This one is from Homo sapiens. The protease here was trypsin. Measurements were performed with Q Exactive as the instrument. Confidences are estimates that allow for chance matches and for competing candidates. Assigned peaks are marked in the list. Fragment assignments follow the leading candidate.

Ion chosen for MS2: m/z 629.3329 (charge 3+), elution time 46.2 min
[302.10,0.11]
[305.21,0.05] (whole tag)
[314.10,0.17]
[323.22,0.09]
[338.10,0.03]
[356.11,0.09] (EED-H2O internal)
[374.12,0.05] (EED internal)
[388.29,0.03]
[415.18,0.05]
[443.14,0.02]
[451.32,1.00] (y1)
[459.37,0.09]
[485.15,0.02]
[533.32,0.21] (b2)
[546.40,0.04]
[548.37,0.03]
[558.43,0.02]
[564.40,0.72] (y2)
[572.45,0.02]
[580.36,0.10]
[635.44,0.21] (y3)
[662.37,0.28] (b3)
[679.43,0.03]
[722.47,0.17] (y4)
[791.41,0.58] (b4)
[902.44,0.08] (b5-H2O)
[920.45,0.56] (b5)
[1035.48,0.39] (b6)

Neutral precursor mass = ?
The neutral mass is 1884.977 Da, from (m/z − 1.00728) × 3.

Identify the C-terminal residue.
Lysine (K)

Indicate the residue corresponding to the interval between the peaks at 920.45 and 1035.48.
The residue matching the gap of 115.03 is aspartate (D), residue mass 115.03.

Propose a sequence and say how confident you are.
[TMTpro]-VEEEEDESALK[TMTpro] (0.99)

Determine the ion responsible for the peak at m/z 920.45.
What appears at m/z 920.45 is b5, namely the first 5 residues (VEEEE), charge 1+.

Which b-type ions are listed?
b2, b3, b4, b5 and b6.

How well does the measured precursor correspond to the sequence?
The deviation from the calculated m/z of 629.3344 is -2.4 ppm.